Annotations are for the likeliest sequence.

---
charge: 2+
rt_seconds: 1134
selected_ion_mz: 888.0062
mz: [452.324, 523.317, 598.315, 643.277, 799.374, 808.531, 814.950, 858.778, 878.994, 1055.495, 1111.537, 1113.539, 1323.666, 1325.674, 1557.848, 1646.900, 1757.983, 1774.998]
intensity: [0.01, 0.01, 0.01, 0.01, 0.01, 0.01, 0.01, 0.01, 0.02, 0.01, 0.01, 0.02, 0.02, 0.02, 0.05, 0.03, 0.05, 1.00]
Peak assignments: y11 (1111.537), y13 (1323.666), y16 (1646.900), b4 (452.324), b8 (808.531), b15 (1557.848), b16(2+) (814.950), parent-H2O(2+) (878.994), parent (1774.998)
Candidate peptides:
1. KPLIIVGSAVTEHPDAK (confidence 0.90)
Modified residues: none; Chemical formula: C80H135N21O24; Theoretical neutral mass: 1773.9989 Da; Mass error: -0.6 ppm; Share of listed intensity explained: 88%; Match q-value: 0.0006; From protein: NADH-ubiquinone oxidoreductase 78 kDa subunit, mitochondrial (PDIGIT_LOCUS3980, A0A9W4XGM6); Position in protein: 477-493; Order taken from the database: P2-I4, I5-V6, G7-S8, A9-D15

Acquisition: Source organism: Periconia digitata. Sample details: strain: Y3 (CNCM I-4278); material: mycelium. The protease used was trypsin. Note that the instrument was timsTOF Pro.